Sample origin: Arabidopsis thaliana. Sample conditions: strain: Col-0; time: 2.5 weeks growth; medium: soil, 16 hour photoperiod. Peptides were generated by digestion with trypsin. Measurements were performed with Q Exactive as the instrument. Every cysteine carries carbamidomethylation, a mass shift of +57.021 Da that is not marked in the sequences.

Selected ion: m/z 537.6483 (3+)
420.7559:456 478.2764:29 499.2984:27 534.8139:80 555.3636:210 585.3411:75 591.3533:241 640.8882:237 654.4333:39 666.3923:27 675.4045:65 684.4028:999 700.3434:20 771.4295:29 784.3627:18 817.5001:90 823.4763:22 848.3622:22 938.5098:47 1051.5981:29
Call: DKSVLIDVRPEALR
ID confidence: 99%
Molecular formula: C70H123N21O22
Intensity explained: 84%
Bond coverage: 7 of 13
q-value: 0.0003
Fragment annotation:
585.3411 y5
420.7559 y7²⁺
478.2764 y8²⁺
534.8139 y9²⁺
591.3533 y10²⁺
640.8882 y11²⁺
684.4028 y12²⁺
771.4295 b7
823.4763 y7-NH3
938.5098 y8-NH3
1051.5981 y9-NH3
675.4045 y12-H2O²⁺